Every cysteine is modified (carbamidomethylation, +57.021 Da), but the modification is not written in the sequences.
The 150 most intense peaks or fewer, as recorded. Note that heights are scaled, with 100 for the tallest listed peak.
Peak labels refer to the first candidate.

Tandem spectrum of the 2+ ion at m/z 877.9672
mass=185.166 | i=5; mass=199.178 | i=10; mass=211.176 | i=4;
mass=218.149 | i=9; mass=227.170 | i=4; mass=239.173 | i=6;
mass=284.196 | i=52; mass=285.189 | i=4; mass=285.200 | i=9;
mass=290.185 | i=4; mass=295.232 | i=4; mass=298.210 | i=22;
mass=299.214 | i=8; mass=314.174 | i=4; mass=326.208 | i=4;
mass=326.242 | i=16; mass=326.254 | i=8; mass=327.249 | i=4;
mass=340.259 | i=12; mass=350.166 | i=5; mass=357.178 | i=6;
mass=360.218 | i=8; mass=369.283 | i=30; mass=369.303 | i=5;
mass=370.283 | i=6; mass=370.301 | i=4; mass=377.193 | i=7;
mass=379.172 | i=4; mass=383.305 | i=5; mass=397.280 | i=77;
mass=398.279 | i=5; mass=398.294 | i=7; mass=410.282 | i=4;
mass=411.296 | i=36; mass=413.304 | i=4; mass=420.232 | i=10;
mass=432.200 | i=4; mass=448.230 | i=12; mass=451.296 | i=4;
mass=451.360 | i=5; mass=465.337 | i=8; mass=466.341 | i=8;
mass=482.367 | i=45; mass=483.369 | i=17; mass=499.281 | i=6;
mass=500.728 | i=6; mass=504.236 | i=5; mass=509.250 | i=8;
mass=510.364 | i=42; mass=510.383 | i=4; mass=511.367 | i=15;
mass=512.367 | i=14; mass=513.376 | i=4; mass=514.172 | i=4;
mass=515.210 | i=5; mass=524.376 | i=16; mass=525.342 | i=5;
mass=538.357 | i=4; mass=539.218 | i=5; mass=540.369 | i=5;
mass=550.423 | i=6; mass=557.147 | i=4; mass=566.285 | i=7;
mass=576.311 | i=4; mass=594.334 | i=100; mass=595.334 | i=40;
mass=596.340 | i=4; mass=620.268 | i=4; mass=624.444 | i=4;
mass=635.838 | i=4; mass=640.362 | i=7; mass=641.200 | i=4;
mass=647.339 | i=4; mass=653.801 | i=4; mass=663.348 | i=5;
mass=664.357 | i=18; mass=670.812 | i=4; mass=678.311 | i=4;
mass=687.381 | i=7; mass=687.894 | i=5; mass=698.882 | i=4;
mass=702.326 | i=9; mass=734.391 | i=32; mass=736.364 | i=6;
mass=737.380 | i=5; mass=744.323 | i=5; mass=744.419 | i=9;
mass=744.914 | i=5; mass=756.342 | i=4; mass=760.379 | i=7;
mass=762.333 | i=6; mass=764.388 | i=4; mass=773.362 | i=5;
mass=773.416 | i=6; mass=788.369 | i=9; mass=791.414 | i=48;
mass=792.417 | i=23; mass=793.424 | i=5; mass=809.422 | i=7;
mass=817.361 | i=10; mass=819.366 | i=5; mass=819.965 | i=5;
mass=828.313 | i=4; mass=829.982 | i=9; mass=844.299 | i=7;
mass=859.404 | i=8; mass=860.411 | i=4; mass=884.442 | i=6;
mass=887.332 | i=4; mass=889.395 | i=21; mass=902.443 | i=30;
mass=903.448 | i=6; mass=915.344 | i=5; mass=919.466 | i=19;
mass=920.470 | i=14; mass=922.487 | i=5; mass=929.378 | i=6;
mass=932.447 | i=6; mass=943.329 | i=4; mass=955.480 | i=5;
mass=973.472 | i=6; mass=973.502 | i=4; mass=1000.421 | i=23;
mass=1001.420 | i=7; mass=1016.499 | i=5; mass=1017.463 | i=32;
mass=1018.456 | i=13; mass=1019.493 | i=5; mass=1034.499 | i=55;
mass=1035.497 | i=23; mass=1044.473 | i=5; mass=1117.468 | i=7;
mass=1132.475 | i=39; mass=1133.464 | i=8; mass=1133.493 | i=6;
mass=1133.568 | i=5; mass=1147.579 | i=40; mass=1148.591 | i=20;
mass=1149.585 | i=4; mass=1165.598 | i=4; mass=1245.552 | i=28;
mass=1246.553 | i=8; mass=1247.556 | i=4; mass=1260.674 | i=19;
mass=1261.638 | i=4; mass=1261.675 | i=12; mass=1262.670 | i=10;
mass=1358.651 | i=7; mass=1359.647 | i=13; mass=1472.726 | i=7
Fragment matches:
m/z 594.33: y6
m/z 397.28: b4
m/z 1034.50: y11-H3PO4
m/z 284.20: b3
m/z 791.41: y9-H3PO4
m/z 482.37: a5
m/z 510.36: b5
m/z 1147.58: y12-H3PO4
m/z 595.33: y6 M+1
m/z 1132.48: y11
m/z 411.30: ALLL internal
m/z 734.39: y8-H3PO4
m/z 1017.46: y10
m/z 369.28: a4
m/z 1245.55: y12
m/z 1000.42: y10-NH3
m/z 792.42: y9-H3PO4 M+1
m/z 1035.50: y11-H3PO4 M+1
m/z 298.21: ALL internal
m/z 889.40: y9
m/z 1148.59: y12-H3PO4 M+1
m/z 1260.67: y13-H3PO4
m/z 919.47: y10-H3PO4
m/z 483.37: a5 M+1
m/z 511.37: b5 M+1
m/z 920.47: y10-H3PO4 M+1
m/z 340.26: LLL internal
m/z 448.23: PHAAA internal
m/z 1261.68: y13-H3PO4 M+1
m/z 1262.67: y13-H3PO4 M+2
m/z 285.20: b3 M+1
m/z 218.15: y2
m/z 1246.55: y12 M+1
m/z 360.22: y4
m/z 299.21: ALL internal M+1
m/z 760.38: b15-H2O++
m/z 1358.65: y13
m/z 687.38: y14-H3PO4++
m/z 377.19: PHAA internal
m/z 1001.42: y10-NH3 M+1
m/z 357.18: LDQ internal
m/z 736.36: y14++
m/z 370.28: a4 M+1
m/z 793.42: y9-H3PO4 M+2
m/z 663.35: y7-H3PO4
m/z 670.81: y13-H2O++
m/z 1149.59: y12-H3PO4 M+2
m/z 1247.56: y12 M+2
m/z 596.34: y6 M+2
Top candidate: VALLLLDQGAS(ph)PHAAAK
Confidence: 99%
Calculated mass: 1753.9128 Da
Intensity explained: 63%
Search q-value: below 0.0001
From protein: Ankyrin-3 (ANK3, Q12955)
Residues: 613-629
Taxon: Homo sapiens
Order not shown by the fragments: V1-L3, G9-S11, P12-H13, A16-K17

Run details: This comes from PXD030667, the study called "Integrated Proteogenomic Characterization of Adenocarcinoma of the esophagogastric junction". Sample from Homo sapiens. Proteogenomic study of adenocarcinoma of the esophagogastric junction (AEG), profiling the proteome and phosphoproteome of tumor tissues and paired normal adjacent tissues from 103 untreated patients. Tumor versus normal differences and proteomic subtypes of tumors were examined. The enzyme used for digestion was trypsin. These spectra were measured on autoflex.